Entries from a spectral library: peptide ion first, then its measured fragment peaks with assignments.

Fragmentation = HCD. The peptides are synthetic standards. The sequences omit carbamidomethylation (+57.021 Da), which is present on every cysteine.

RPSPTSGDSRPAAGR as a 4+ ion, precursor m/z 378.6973
157.097 : 6% = internal PS-CO
185.092 : 4% = internal PS
196.624 : 13%
205.629 : 6%
219.627 : 3% = b4(2+)
247.148 : 22%
254.161 : 42% = b2
282.151 : 3%
290.663 : 6%
304.661 : 6% = b6-H2O(2+)
313.199 : 4% = a3
323.182 : 12% = b3-H2O
324.166 : 3% = b3-NH3
325.163 : 3% = y10(3+)
333.837 : 6%
341.193 : 40% = b3
357.704 : 82% = y7(2+)
363.189 : 5%
369.692 : 39%
369.943 : 34%
374.194 : 63% = parent-H2O(4+)
374.445 : 41% = parent-H2O(4+) 13C
390.686 : 4% = b8-H2O(2+)
414.206 : 3%
415.217 : 18% = y8(2+)
443.728 : 59% = y9(2+)
471.267 : 14% = y5
478.239 : 6% = y10-H2O(2+)
487.244 : 100% = y10(2+)
495.268 : 6%
500.236 : 3%
506.749 : 3%
511.299 : 3% = a5
519.758 : 16%
521.286 : 10% = b5-H2O
528.763 : 7% = y11-H2O(2+)
533.754 : 3%
537.768 : 23% = y11(2+)
539.294 : 8% = b5
542.761 : 10%
Reliability: 0.99